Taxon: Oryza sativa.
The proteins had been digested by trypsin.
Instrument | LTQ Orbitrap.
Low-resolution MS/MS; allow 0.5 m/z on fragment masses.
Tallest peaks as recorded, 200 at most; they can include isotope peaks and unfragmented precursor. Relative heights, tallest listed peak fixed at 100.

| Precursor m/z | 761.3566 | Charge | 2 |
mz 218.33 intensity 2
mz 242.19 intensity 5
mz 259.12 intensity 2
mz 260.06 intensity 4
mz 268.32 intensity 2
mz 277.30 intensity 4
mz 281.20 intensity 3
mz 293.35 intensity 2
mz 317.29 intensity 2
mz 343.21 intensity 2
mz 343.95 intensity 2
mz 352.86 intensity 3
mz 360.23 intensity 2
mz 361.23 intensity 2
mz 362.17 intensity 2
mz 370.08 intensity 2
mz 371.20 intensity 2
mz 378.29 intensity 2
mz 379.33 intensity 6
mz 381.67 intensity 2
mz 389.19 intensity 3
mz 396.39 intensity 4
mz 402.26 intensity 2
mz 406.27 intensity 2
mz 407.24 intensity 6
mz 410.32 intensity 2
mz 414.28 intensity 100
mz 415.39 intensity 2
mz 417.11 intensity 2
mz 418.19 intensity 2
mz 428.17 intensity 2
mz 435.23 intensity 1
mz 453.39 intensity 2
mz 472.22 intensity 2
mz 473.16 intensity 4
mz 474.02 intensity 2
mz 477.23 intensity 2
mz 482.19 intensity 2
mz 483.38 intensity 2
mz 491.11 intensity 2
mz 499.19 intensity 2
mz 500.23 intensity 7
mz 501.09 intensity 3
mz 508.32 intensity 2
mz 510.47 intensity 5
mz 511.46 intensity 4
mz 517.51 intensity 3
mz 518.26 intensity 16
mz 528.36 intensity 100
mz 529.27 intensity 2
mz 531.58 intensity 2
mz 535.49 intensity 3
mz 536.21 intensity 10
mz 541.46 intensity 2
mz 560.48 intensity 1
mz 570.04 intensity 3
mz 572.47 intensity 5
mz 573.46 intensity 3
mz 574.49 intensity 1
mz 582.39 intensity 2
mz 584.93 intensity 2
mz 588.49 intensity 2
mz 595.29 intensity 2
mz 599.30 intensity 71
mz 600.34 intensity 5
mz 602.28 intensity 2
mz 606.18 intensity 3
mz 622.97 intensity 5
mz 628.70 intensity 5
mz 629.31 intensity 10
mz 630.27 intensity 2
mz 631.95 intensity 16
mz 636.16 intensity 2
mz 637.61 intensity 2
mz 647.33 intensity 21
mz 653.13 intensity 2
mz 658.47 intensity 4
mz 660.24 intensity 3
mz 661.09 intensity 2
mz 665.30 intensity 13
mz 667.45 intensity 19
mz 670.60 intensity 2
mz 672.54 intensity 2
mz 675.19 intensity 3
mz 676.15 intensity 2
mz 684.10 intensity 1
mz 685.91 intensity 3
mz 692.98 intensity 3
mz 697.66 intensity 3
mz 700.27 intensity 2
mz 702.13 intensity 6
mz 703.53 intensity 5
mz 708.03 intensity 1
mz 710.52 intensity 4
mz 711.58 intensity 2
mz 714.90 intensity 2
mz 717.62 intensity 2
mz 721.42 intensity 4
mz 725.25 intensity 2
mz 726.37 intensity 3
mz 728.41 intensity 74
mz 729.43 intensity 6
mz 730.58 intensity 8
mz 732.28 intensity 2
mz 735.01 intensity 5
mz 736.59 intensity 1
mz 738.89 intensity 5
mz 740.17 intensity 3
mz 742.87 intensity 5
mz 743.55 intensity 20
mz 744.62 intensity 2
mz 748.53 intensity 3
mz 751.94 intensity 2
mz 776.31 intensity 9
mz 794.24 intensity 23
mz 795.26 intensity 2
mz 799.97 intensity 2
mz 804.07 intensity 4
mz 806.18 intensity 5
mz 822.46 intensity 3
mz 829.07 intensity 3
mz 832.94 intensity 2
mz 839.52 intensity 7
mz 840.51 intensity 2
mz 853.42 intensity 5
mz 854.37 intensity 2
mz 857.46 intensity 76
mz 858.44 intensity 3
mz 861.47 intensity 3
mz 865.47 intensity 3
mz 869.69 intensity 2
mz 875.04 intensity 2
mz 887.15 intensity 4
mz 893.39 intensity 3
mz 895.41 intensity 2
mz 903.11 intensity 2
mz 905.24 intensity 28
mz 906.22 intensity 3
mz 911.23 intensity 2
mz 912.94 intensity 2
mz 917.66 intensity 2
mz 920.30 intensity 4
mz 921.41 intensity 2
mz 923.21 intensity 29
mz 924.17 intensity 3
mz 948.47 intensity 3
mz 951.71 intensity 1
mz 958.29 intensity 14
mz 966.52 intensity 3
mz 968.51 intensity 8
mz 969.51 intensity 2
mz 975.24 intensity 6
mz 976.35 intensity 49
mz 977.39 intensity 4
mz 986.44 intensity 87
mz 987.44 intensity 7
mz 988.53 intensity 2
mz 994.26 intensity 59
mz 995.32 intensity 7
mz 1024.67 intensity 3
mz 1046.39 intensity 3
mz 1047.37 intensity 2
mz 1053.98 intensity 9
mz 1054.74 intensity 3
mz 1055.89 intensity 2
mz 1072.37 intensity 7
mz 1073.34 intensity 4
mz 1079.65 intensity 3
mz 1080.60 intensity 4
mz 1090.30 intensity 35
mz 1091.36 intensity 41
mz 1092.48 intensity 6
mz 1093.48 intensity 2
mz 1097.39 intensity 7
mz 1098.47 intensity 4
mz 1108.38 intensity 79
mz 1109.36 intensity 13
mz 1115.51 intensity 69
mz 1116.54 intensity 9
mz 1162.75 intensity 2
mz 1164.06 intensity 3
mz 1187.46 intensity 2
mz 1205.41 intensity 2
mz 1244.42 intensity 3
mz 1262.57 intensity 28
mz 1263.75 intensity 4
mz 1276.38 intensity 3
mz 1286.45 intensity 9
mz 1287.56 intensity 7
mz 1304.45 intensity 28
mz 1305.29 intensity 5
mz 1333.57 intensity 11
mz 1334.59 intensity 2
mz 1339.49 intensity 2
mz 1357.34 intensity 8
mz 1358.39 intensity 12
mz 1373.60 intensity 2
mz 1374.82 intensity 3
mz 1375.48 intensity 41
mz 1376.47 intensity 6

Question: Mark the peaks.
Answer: 260.06 (b3); 317.29 (y3); 389.19 (b4-H2O); 407.24 (b4); 414.28 (y4); 415.39 (y4 M+1); 518.26 (b5-H2O); 528.36 (y5); 529.27 (y5 M+1); 536.21 (b5); 599.30 (y6); 600.34 (y6 M+1); 631.95 (y11++); 647.33 (b6-H2O); 665.30 (b6); 667.45 (y12++); 728.41 (y7); 729.43 (y7 M+1); 776.31 (b7-H2O); 794.24 (b7); 795.26 (b7 M+1); 857.46 (y8); 858.44 (y8 M+1); 905.24 (b8-H2O); 906.22 (b8-H2O M+1); 923.21 (b8); 924.17 (b8 M+1); 968.51 (y9-H2O); 976.35 (b9-H2O); 977.39 (b9-H2O M+1); 986.44 (y9); 987.44 (y9 M+1); 994.26 (b9); 995.32 (b9 M+1); 1090.30 (b10-H2O); 1091.36 (b10-NH3); 1092.48 (b10-NH3 M+1); 1108.38 (b10); 1109.36 (b10 M+1); 1115.51 (y10); 1116.54 (y10 M+1); 1205.41 (b11); 1262.57 (y11); 1263.75 (y11 M+1); 1286.45 (b12-H2O); 1304.45 (b12); 1305.29 (b12 M+1); 1333.57 (y12); 1334.59 (y12 M+1); 1358.39 (b13-NH3); 1375.48 (b13); 1376.47 (b13 M+1)

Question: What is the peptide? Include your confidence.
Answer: TSAFEEEEANPVAK
Confidence in the match: 0.99
Other candidates: n/a